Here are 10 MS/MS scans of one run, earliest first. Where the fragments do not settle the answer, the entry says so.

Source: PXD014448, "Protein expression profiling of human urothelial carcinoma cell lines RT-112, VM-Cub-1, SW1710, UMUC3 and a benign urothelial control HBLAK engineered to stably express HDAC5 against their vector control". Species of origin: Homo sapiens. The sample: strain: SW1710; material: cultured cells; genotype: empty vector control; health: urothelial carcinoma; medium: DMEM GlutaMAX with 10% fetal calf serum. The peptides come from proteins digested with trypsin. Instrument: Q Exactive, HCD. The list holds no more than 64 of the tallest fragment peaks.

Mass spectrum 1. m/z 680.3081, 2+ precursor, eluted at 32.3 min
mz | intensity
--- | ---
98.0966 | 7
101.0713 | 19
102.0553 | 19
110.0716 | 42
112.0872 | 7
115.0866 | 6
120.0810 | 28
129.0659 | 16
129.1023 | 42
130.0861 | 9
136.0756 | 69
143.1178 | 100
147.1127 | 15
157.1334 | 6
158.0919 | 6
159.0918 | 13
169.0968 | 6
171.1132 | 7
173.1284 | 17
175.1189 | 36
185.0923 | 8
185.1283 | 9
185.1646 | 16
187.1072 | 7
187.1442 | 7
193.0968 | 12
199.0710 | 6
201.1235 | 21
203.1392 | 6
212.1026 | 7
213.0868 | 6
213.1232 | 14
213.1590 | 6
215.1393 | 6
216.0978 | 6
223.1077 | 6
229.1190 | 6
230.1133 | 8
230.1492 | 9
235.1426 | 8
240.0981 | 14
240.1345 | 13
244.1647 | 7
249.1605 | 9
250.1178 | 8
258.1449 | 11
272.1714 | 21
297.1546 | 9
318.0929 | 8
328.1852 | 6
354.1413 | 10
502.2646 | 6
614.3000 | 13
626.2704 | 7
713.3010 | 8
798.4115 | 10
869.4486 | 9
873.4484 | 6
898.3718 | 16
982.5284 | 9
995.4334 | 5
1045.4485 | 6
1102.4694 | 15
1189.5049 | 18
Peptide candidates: {"(+57.02)-LSGFGQSGSFC(+57.02)R": "probable, 85%", "none of these": "unlikely, 15%"}
What each peak is:
Imm-Q 101.0713
Imm-R-NH3 112.0872
Imm-F 120.0810
a1+ 143.1178
y1-NH3+ 158.0919
b1+ 171.1132
y1+ 175.1189
a2+ 230.1492
b2-H2O+ 240.1345
b2+ 258.1449
b3-H2O+ 297.1546
y5+ 626.2704
y6+ 713.3010
y8+ 898.3718
y9+ 1045.4485
y10+ 1102.4694
y11+ 1189.5049

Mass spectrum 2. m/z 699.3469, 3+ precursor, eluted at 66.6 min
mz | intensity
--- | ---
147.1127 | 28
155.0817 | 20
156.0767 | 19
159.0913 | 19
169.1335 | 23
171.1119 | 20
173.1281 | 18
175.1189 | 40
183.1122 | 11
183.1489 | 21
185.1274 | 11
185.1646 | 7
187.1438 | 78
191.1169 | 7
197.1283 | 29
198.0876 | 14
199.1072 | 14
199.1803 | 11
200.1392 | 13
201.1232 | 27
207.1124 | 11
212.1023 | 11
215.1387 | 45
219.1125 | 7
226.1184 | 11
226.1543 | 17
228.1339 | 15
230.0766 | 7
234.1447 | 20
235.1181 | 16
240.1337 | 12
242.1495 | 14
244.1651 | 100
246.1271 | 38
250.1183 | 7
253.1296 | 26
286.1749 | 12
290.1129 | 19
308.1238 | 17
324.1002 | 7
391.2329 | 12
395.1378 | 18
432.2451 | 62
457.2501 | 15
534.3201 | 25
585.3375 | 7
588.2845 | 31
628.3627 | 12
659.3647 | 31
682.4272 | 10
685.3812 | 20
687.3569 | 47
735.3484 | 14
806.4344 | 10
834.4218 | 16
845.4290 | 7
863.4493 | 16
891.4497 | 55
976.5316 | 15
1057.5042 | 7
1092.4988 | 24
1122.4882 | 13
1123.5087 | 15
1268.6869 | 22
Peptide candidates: {"(+57.02)-RYPNVFGIGDC(+57.02)TNLPTSK": "likely, 65%", "none of these": "unlikely, 35%"}
What each peak is:
y1+ 147.1127
internal GIG 228.1339
y2+ 234.1447
y4+ 432.2451
b4+ 588.2845
a5+ 659.3647
b5+ 687.3569
a6+ 806.4344
b6+ 834.4218
a7+ 863.4493
b7+ 891.4497
y10+ 1092.4988

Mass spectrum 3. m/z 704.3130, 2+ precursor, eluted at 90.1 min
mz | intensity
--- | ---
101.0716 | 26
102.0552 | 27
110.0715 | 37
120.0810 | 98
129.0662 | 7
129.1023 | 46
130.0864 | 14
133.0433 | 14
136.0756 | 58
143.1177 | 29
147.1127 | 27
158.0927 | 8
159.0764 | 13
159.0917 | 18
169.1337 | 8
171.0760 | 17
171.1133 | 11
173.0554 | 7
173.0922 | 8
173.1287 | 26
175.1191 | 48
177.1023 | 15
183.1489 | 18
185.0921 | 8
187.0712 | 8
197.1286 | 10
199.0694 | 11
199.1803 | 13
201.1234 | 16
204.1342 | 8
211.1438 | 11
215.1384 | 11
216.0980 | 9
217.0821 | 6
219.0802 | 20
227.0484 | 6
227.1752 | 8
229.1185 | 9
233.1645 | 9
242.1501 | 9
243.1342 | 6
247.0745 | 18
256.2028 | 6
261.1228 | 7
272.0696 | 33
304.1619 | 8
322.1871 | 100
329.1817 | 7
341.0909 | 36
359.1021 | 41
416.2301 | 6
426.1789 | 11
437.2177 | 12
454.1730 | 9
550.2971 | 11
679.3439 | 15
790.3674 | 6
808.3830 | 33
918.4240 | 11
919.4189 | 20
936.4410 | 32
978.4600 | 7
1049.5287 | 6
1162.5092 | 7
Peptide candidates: {"C(+57.02)Q(-17.03)SLQEELDFR": "likely, 75%", "none of these": "unlikely, 25%"}
What each peak is:
Imm-Q 101.0716
Imm-E 102.0552
Imm-F 120.0810
a1+ 133.0433
y1-NH3+ 158.0927
internal Q(-17.03)S-CO 171.0760
internal SL-CO 173.1287
y1+ 175.1191
internal Q(-17.03)S 199.0694
internal SL 201.1234
internal EL-CO 215.1384
internal LD 229.1185
internal LQ 242.1501
internal EL 243.1342
b2+ 272.0696
y2+ 322.1871
internal SLQ 329.1817
b3-H2O+ 341.0909
b3+ 359.1021
y3+ 437.2177
b4-H2O+ 454.1730
y4+ 550.2971
y5+ 679.3439
y6-H2O+ 790.3674
y6+ 808.3830
y7-H2O+ 918.4240
y7-NH3+ 919.4189
y7+ 936.4410
y8+ 1049.5287

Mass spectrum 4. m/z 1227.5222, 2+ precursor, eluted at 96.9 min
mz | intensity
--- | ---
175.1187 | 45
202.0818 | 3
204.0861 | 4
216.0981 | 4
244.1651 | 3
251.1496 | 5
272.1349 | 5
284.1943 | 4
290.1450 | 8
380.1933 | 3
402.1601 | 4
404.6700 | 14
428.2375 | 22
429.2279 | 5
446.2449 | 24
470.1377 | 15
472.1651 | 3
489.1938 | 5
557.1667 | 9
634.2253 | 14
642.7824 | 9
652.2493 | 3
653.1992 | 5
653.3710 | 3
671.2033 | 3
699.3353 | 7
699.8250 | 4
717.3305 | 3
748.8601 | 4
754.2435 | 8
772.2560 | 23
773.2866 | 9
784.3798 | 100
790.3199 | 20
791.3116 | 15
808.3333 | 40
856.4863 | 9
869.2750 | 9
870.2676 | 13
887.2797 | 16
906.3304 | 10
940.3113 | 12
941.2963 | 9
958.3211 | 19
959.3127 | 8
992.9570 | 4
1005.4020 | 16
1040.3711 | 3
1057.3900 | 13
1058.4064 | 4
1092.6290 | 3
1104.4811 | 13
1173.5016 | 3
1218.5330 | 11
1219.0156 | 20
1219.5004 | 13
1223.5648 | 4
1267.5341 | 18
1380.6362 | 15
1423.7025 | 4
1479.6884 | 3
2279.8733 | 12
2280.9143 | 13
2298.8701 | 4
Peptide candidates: {"C(+39.99)YYSNTDAVIYVVDSC(+57.02)DRDR": "likely, 70%", "none of these": "unlikely, 30%"}
What each peak is:
y1+ 175.1187
internal SN 202.0818
internal NT 216.0981
y2-H2O+ 272.1349
internal AVI 284.1943
y2+ 290.1450
internal NTDA 402.1601
y3-H2O+ 428.2375
y3+ 446.2449
b3+ 470.1377
b4+ 557.1667
y10++ 642.7824
b5-H2O+ 653.1992
b5+ 671.2033
y11++ 699.3353
y12++ 748.8601
b6-H2O+ 754.2435
b6+ 772.2560
y13++ 784.3798
y6-H2O+ 790.3199
y6-NH3+ 791.3116
y6+ 808.3333
b7-H2O+ 869.2750
b7-NH3+ 870.2676
b7+ 887.2797
y7-NH3+ 906.3304
b8-H2O+ 940.3113
b8-NH3+ 941.2963
b8+ 958.3211
y17++ 992.9570
y8-NH3+ 1005.4020
b9-NH3+ 1040.3711
b9+ 1057.3900
y9-NH3+ 1104.4811
precursor-NH3++ 1219.0156
y10-NH3+ 1267.5341
y11-NH3+ 1380.6362
y12-NH3+ 1479.6884

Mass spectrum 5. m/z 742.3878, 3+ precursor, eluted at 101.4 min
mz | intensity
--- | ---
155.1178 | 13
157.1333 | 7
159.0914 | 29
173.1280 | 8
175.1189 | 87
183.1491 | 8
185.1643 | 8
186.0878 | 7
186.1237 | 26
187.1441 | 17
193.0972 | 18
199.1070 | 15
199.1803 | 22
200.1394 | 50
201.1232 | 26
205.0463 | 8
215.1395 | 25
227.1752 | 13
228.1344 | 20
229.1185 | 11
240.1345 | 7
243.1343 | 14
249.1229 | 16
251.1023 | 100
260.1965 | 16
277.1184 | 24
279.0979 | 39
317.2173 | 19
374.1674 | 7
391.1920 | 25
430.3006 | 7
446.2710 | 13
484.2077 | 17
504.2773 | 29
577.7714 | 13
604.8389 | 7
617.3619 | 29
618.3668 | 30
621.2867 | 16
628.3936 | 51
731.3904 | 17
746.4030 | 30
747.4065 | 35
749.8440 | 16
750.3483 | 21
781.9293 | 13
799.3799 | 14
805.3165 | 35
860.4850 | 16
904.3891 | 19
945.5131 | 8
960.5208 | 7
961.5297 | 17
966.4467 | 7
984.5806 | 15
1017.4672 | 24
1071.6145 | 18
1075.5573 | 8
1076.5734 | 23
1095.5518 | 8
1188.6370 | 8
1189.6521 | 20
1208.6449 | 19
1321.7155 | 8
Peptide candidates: {"M(+15.99)MITSQD(-18.01)VLHSWAVPTLGLK": "possible, 45%", "M(+15.99)MITS(-18.01)QDVLHSWAVPTLGLK": "unlikely, 20%", "M(+15.99)MIT(-18.01)SQDVLHSWAVPTLGLK": "unlikely, 20%", "none of these": "unlikely, 15%"}
Too few site-determining ions to place the modification firmly.
What each peak is for the first candidate:
Imm-W 159.0914
y2+ 260.1965
y3+ 317.2173
y4+ 430.3006
b10++ 577.7714
y11++ 604.8389
b11++ 621.2867
y6+ 628.3936
b13++ 749.8440
b13++ isotope 750.3483
b14++ 799.3799
b7+ 805.3165
b8+ 904.3891
y9+ 984.5806
b9+ 1017.4672
y10+ 1071.6145

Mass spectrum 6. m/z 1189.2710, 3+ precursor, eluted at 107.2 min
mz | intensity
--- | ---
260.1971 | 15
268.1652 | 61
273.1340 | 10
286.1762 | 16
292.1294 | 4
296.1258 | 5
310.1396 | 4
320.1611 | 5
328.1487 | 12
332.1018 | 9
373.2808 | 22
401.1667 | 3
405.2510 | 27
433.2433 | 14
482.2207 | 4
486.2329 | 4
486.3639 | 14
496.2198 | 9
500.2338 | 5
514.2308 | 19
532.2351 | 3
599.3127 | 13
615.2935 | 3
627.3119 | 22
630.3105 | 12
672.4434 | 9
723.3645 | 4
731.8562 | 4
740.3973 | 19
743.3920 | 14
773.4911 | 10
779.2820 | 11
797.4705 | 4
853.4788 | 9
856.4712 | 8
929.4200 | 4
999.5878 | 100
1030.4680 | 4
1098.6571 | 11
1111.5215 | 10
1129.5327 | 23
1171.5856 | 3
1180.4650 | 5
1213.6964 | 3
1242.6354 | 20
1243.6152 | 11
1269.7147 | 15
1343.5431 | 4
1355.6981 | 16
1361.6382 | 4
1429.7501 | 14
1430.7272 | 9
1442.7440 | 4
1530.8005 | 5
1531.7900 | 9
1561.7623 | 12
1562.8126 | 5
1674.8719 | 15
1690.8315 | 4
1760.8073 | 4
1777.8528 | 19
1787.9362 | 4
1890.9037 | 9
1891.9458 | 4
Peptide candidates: {"LTAFPSESVKEGDTVIISC(+57.02)TC(+57.02)GNVPETWIILK selected as M+1": "confident, 99%"}
What each peak is:
y2+ 260.1971
b3-H2O+ 268.1652
b3+ 286.1762
internal PET-H2O 310.1396
internal TAF 320.1611
internal PET 328.1487
internal C(+57.02)GN 332.1018
y3+ 373.2808
internal PSES 401.1667
a4+ 405.2510
b4+ 433.2433
y4+ 486.3639
internal PSESV 500.2338
internal PETW 514.2308
b6-H2O+ 599.3127
internal PETWI 627.3119
y5+ 672.4434
b14++ 731.8562
internal PETWII 740.3973
y6+ 773.4911
y8+ 999.5878
y9+ 1098.6571
b11-H2O+ 1171.5856
y11+ 1269.7147
y12+ 1429.7501
y13+ 1530.8005
b15+ 1561.7623
b16+ 1674.8719
y14+ 1690.8315
y15+ 1777.8528
b17+ 1787.9362

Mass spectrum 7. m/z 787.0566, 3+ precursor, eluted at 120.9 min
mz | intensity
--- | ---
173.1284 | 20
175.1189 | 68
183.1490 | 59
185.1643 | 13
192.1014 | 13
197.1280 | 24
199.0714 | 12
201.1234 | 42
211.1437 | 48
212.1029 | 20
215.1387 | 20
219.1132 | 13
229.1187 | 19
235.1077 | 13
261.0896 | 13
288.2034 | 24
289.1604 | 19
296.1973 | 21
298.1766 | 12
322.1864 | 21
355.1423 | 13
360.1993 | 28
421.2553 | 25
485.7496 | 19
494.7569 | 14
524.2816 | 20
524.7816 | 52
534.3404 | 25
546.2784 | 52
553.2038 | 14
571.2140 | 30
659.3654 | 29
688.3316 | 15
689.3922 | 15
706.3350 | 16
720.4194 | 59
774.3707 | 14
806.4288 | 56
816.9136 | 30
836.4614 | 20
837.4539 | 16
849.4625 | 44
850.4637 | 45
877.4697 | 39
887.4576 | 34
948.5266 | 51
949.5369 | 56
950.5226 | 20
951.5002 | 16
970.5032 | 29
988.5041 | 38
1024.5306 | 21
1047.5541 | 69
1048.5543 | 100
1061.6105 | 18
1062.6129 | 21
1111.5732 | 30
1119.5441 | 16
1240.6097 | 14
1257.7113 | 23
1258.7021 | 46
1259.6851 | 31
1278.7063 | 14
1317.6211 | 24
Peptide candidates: {"(+57.02)-DRLSASSLTMESFAFLWAGGR": "unlikely, 25%", "none of these": "likely, 75%"}
What each peak is:
y1+ 175.1189
y3+ 289.1604
y4+ 360.1993
b9-H2O++ 485.7496
b9++ 494.7569
y5+ 546.2784
y6+ 659.3654
b7+ 774.3707
y7+ 806.4288
y8+ 877.4697
b8+ 887.4576
b9-H2O+ 970.5032
b9+ 988.5041
y9+ 1024.5306
y10+ 1111.5732
b10+ 1119.5441
y11+ 1240.6097
b12-H2O+ 1317.6211

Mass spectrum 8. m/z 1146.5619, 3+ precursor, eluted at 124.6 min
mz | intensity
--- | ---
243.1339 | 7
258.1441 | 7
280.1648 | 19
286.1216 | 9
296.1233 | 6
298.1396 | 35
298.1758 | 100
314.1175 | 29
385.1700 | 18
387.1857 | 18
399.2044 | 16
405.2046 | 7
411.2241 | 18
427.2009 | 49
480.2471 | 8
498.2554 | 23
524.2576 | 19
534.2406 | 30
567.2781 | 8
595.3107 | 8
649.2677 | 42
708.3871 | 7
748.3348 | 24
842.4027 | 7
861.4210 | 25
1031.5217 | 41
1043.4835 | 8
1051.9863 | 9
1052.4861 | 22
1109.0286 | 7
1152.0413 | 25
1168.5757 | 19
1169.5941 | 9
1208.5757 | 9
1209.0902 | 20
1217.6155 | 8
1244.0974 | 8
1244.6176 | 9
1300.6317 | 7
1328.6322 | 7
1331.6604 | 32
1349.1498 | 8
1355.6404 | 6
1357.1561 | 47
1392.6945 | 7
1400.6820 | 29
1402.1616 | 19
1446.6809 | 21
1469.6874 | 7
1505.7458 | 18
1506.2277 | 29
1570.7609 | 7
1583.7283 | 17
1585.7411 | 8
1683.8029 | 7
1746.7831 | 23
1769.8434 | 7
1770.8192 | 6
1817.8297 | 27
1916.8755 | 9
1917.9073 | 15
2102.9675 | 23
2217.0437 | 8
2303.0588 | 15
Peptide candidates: {"ALSFLVN(+0.98)DC(+57.02)SLIHNNVC(+57.02)MAAVFVDRAGEWK": "unlikely, 25%", "ALSFLVNDC(+57.02)SLIHNNVC(+57.02)MAAVFVDRAGEWK selected as M+1": "unlikely, 15%", "none of these": "possible, 60%"}
Either deamidation, or the instrument picked a heavier isotope.
What each peak is for the first candidate:
y10-NH3++ 595.3107
b8+ 861.4210
y18-H2O++ 1043.4835
y18++ 1052.4861
y19++ 1109.0286
y21++ 1209.0902
y12-NH3+ 1331.6604
y27++ 1583.7283
b14+ 1585.7411
y29++ 1683.8029
y19+ 2217.0437

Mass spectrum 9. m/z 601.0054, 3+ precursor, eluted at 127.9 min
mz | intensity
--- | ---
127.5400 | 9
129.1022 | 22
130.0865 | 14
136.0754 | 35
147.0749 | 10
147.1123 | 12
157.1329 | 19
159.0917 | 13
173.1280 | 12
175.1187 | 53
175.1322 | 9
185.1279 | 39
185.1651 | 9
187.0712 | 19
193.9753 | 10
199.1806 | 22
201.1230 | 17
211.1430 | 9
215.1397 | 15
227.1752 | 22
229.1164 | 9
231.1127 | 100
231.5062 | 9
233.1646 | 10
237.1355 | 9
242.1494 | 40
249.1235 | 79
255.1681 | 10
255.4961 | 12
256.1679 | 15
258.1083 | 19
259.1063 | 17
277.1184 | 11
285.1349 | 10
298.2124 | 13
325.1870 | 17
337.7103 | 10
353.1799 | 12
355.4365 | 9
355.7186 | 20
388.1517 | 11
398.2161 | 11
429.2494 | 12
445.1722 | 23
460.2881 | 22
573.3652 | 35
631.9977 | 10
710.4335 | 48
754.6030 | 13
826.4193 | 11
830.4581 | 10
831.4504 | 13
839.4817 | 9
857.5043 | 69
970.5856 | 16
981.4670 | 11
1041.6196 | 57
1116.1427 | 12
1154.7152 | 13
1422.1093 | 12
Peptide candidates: {"EFEGAIIALFHLLATR": "confident, 99%"}
What each peak is:
internal AI-CO 157.1329
y1+ 175.1187
internal AI 185.1279
internal EG 187.0712
internal II-CO 199.1806
internal II 227.1752
internal GAI 242.1494
a2+ 249.1235
internal EGA 258.1083
b2-H2O+ 259.1063
b2+ 277.1184
internal FH 285.1349
internal AII 298.2124
y6++ 355.7186
b3-H2O+ 388.1517
internal LFH 398.2161
y7++ 429.2494
b4-H2O+ 445.1722
y4+ 460.2881
y5+ 573.3652
y6+ 710.4335
y7-H2O+ 839.4817
y7+ 857.5043
y8+ 970.5856
y9+ 1041.6196
y10+ 1154.7152

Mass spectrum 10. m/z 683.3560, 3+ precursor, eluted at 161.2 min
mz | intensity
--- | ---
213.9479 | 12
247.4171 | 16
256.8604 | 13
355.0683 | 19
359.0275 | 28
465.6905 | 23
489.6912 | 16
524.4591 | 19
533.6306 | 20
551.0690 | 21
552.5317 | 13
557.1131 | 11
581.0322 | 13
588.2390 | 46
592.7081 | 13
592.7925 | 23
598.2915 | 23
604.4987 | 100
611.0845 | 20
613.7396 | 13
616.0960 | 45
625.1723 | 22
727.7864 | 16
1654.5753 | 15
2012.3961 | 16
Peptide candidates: no confident match